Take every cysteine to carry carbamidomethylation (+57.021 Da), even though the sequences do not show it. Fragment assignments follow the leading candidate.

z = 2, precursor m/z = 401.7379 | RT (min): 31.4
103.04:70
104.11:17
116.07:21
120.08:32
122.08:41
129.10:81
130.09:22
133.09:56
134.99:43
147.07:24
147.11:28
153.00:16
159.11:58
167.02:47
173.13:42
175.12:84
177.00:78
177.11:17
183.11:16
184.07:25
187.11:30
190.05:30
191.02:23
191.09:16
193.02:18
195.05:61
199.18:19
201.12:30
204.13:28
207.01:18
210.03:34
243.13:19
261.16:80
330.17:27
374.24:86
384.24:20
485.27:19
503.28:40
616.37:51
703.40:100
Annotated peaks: 147.11 y1 +K, 204.13 y2 +G, 261.16 y3 +G, 374.24 y4 +L, 503.28 y5 +E, 616.37 y6 +L, 703.40 y7 +S, 187.11 b2 +VS, 129.10 y1-H2O, 130.09 y1-NH3, 485.27 y5-H2O, 159.11 a2, 330.17 internal-SLE
Potential peptides:
#1 VSLELGGK | 99%
Elemental formula: C35H63N9O12
Monoisotopic mass: 801.4596 Da
Bond coverage: 7 of 7
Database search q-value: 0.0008

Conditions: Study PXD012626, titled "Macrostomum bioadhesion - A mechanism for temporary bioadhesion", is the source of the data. The sample originates from Macrostomum lignano. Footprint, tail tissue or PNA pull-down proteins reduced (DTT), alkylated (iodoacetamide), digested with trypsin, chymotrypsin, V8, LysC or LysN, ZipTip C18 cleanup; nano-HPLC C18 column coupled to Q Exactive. Recorded for this sample: strain: DV1. Digestion: trypsin. Spectra were acquired by HCD fragmentation; the instrument was Q Exactive.